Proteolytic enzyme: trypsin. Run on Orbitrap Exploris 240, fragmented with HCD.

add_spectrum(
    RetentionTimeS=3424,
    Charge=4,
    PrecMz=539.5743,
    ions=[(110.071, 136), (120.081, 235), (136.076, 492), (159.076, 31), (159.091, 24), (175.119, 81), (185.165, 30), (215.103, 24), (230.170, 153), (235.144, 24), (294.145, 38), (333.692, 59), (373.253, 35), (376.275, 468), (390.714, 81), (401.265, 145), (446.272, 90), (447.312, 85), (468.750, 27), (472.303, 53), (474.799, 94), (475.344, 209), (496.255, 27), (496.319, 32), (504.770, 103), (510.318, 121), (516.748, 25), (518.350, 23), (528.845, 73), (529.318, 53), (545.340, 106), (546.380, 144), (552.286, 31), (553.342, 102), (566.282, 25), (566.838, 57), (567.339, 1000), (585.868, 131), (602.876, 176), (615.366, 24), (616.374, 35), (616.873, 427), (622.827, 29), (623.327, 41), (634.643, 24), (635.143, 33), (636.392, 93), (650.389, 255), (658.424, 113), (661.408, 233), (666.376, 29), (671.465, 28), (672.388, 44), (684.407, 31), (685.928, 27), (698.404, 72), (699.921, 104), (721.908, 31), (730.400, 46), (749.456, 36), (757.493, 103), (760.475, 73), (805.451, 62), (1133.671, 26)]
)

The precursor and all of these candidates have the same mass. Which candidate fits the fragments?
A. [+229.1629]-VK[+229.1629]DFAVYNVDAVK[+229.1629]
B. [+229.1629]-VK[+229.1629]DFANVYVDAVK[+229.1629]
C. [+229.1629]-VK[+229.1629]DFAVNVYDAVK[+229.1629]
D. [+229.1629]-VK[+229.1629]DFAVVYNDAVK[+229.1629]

B. Matched b and y ion counts: 10 for A, 13 for B, 9 for C and 8 for D.

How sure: high
Matched peaks: 567.339 = b6++, 136.076 = Y immonium, 376.275 = y1, 616.873 = b7++, 120.081 = F immonium, 661.408 = y4, 475.344 = y2, 230.170 = intact tag, 401.265 = b3++, 546.380 = y3, 510.318 = b5++, 474.799 = b4++, 760.475 = y5, 698.404 = b8++, 805.451 = b10++, 1133.671 = b6, 215.103 = internal VD